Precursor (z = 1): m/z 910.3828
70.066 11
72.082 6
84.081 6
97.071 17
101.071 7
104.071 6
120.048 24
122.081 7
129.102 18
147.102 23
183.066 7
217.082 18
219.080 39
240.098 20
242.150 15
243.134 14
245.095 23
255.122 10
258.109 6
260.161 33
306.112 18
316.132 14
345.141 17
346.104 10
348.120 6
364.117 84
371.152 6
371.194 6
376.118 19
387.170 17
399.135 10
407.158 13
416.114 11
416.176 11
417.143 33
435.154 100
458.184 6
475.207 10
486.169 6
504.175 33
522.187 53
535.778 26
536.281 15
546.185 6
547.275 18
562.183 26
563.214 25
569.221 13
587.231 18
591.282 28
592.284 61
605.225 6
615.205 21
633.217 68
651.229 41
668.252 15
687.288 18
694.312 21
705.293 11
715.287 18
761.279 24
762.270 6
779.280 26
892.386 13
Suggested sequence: SEM[Oxidation]ASEQL (confident)
Modified residues: oxidation on M3 | Error: +0.6 ppm | Share of listed intensity explained: 55% | Bonds covered: 5 of 7 | Source protein: mRNA export factor GLE1 (GLE1, Q53GS7) | Position in protein: 162-169
Peak labels: 260.161 = y2+ +QL; 547.275 = y5+ +ASE; 694.312 = y6+ +M[Oxidation]; 217.082 = b2+ +SE; 364.117 = b3+ +M[Oxidation]; 435.154 = b4+ +A; 522.187 = b5+ +S; 651.229 = b6+ +E; 242.150 = y2-H2O+; 371.194 = y3-H2O+; 417.143 = b4-H2O+; 504.175 = b5-H2O+; 587.231 = b6-CH4SO+; 633.217 = b6-H2O+; 715.287 = b7-CH4SO+; 761.279 = b7-H2O+; 407.158 = a4+; 219.080 = int M[Oxidation]A; 240.098 = int EQ-H2O; 258.109 = int EQ; 306.112 = int M[Oxidation]AS; 345.141 = int SEQ; 348.120 = int EM[Oxidation]A; 416.176 = int ASEQ; 101.071 = immonium Q

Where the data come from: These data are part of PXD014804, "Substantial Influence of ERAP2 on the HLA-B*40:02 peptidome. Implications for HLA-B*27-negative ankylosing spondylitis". The sample was taken from Homo sapiens. Recorded for this sample: strain: HMy2.C1R transfected with HLA-B*40:02; material: B lymphoblastoid cells; extract: HLA class I-bound peptides (W6/32 immunoaffinity, acid elution). Digestion: none; peptides measured without protease treatment. Spectra were recorded on Q Exactive using HCD fragmentation.